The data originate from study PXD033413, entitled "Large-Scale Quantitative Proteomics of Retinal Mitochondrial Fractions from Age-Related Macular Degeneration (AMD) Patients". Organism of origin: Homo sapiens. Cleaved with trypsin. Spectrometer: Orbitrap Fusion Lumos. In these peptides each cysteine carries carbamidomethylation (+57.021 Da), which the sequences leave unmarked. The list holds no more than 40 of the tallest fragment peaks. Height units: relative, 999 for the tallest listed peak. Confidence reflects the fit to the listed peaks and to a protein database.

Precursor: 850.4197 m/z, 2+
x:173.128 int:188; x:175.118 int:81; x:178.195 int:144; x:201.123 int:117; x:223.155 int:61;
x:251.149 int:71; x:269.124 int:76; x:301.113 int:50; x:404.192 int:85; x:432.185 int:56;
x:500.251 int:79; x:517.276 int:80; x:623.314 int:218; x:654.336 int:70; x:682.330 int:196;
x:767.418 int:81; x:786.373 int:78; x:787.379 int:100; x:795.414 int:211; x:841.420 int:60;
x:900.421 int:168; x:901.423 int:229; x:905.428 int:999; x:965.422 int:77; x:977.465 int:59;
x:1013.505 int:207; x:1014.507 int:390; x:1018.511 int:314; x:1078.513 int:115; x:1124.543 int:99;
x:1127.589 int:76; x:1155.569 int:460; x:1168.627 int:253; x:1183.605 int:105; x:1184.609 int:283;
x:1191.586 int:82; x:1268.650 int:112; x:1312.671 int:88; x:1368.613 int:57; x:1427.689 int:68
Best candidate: GPNYLHIPVNCPYR, probability 0.90
Modifications: only the fixed ones; Precursor error: -3.1 ppm; Intensity explained: 46%; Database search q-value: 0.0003; Protein match: Catalase (CAT, P04040); Residues: 367-380; Cleavage: one end was not made by the enzyme; Residues the ladder does not order: G1-N3, P8-Y13
Fragment ions:
175.118,y1
223.155,int(LH-28)
251.149,int(LH)
269.124,b3
404.192,a4
432.185,b4
654.336,a6
682.330,b6
767.418,a7
795.414,b7
841.420,p-18^2
905.428,y7
1018.511,y8
1155.569,y9
1268.650,y10